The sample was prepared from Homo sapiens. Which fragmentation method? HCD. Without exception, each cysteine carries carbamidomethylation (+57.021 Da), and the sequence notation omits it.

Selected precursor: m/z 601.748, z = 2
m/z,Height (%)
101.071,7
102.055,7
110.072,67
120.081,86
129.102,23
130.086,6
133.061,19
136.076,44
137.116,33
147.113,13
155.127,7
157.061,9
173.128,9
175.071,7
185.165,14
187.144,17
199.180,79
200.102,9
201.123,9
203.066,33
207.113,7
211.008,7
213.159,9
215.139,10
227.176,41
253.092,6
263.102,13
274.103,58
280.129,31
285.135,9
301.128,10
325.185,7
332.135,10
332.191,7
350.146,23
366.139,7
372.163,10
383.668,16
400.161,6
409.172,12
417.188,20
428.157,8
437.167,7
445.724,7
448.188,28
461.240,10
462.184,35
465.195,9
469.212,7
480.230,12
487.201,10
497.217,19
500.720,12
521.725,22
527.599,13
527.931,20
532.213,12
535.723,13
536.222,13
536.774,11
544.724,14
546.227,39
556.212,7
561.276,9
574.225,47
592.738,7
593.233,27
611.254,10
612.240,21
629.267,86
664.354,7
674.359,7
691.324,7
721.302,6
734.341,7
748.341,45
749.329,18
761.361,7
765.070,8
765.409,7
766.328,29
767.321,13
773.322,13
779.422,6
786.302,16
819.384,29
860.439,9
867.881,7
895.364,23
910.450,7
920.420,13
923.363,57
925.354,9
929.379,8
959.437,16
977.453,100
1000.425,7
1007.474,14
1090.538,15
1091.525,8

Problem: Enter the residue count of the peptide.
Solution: Residue count: 10.

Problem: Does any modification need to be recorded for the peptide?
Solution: Modifications to report: none.

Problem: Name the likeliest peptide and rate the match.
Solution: SDAYHPDHFN
Probability correct: 99%

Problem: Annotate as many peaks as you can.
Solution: imm H 110.07, imm F 120.08, y1 133.06, imm Y 136.08, a2 175.07, b2 203.07, internal DH 253.09, y2-NH3 263.10, b3 274.10, y2 280.13, internal HF 285.14, internal YH 301.13, internal HPD 350.15, internal AYH 372.16, y6 2+ 383.67, y3-NH3 400.16, a4 409.17, y3 417.19, b4 437.17, b8 2+ 462.18, y7 2+ 465.20, internal HPDH 487.20, internal PDHF 497.22, y8 2+ 500.72, y4 532.21, b9 2+ 535.72, b9 2+ 13C 536.22, a5 546.23, b5-H2O 556.21, b5 574.23, precursor-H2O 2+ 592.74, precursor-NH3 2+ 593.23, y5-H2O 611.25, y5-NH3 612.24, y5 629.27, y6 766.33, b7 786.30, a8 895.36, b8 923.36, y7 929.38, y8 1000.43

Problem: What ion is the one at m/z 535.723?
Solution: Identity of m/z 535.723: b9 2+ - the first 9 residues (SDAYHPDHF), charge 2+.